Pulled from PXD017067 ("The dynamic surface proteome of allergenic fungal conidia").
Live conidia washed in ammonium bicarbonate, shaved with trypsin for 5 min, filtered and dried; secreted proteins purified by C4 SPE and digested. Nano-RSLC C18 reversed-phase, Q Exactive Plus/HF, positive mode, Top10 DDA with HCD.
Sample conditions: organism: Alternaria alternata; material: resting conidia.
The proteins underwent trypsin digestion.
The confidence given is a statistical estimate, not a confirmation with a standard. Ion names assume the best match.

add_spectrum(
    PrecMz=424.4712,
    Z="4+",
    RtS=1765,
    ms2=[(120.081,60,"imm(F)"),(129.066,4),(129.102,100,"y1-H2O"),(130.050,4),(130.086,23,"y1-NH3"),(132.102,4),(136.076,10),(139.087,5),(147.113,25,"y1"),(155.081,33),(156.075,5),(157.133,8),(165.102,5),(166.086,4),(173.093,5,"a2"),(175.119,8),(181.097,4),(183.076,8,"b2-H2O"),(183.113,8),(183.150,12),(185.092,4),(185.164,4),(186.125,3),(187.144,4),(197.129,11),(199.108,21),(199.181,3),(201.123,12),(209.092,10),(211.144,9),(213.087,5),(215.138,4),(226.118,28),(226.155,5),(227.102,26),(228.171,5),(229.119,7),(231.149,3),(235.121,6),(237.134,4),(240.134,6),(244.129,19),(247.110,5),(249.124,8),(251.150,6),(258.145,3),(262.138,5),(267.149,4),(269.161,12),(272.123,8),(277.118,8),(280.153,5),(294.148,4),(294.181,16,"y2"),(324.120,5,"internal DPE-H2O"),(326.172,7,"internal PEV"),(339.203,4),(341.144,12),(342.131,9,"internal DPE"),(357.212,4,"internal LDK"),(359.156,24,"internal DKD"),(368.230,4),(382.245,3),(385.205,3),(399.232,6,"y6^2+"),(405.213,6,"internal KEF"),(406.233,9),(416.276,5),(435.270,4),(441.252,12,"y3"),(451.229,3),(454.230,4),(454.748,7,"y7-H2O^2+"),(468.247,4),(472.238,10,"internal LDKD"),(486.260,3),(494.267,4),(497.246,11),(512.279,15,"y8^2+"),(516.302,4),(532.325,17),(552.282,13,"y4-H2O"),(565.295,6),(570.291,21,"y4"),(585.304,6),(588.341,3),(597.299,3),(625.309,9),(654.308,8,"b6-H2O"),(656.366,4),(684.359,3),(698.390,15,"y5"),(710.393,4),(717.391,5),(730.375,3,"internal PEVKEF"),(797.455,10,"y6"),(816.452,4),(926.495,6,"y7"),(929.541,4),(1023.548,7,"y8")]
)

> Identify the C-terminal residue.
Lysine (K)

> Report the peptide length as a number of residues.
It has 14 residues.

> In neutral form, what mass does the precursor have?
1693.856 Da, which is the difference m/z − 1.00728 multiplied by 4.

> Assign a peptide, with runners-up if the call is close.
EALDKDPEVKEFFK, 99%

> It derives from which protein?
FAD/NAD(P)-binding domain-containing protein (AA0117_g1297, A0A177DY12, Alternaria alternata), residues 219 to 232.

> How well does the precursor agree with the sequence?
m/z calculated: 424.4714. Resulting error: -0.4 ppm.

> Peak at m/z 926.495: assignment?
For m/z 926.495, the assignment is y7: the last 7 residues (EVKEFFK), charge 1+.